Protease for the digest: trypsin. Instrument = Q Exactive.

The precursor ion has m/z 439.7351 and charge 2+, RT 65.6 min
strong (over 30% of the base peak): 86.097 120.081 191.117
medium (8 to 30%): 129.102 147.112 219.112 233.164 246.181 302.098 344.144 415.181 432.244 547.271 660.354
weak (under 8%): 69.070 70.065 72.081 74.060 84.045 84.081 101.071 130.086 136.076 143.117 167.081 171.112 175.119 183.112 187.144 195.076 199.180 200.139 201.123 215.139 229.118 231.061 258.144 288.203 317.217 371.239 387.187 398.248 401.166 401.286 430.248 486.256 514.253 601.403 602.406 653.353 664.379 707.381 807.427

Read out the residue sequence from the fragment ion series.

The precursor is at m/z 439.7351, its charge is 2+, and its neutral mass is 877.456 Da.

y fragments, read from the C-terminus, starting with one water and one proton (19.018):
y1 147.112: +128.094 = K
y2 246.181: +99.069 = V
y3 317.217: +71.036 = A
y4 432.244: +115.027 = D
y5 547.271: +115.027 = D
y6 660.354: +113.083 = L/I
y7 807.427: +147.073 = F
MH+ - last y ion: 71.04 = A

AFIDDAVK is the matched peptide, and its calculated mass is 877.455 Da. These steps cannot tell L from I.

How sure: very strong, 99%
Fragment matches:
| m/z | ion |
|---|---|
| 120.08 | imm F |
| 191.12 | a2 |
| 86.10 | imm L/I |
| 660.35 | y6 |
| 547.27 | y5 |
| 129.10 | y1-H2O |
| 415.18 | internal IDDA |
| 147.11 | y1 |
| 302.10 | internal DDA |
| 219.11 | b2 |
| 344.14 | internal IDD |
| 432.24 | y4 |
| 246.18 | y2 |
| 84.08 | imm K-NH3 |
| 317.22 | y3 |
| 72.08 | imm V |
| 130.09 | y1-NH3 |
| 401.17 | internal DDAV |
| 143.12 | internal AV-CO |
| 229.12 | internal ID |
| 231.06 | internal DD |
| 807.43 | y7 |
| 171.11 | internal AV |
| 201.12 | internal ID-CO |